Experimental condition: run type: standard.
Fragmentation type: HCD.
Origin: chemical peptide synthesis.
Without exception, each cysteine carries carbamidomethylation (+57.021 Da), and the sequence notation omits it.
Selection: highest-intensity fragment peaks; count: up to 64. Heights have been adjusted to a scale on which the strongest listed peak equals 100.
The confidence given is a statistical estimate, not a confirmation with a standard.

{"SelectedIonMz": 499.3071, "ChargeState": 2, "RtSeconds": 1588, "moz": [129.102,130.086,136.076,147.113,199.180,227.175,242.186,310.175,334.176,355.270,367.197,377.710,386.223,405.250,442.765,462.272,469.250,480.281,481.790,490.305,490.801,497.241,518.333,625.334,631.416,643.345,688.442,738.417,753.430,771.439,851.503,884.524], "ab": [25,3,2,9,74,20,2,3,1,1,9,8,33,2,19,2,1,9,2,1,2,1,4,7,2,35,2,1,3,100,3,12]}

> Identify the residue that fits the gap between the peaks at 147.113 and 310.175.
They sit 163.062 apart, and that matches tyrosine (Y) (residue mass 163.063).

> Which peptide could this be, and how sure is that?
LIKYIGYK (prob. 0.99)

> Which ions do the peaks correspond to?
y1-H2O: 129.102
y1-NH3: 130.086
imm. Y: 136.076
y1: 147.113
a2: 199.180
b2: 227.175
internal IK: 242.186
y2: 310.175
internal YIG: 334.176
b3: 355.270
y3: 367.197
y6-NH3²⁺: 377.710
y6²⁺: 386.223
internal IKY: 405.250
y7²⁺: 442.765
y4-H2O: 462.272
y4: 480.281
precursor-H2O²⁺: 490.305
internal YIGY: 497.241
b4: 518.333
b5: 631.416
y5: 643.345
b6: 688.442
y6: 771.439
b7: 851.503
y7: 884.524

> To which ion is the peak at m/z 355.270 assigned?
m/z 355.270 is assigned as b3, that is, the first 3 residues (LIK), charge 1+.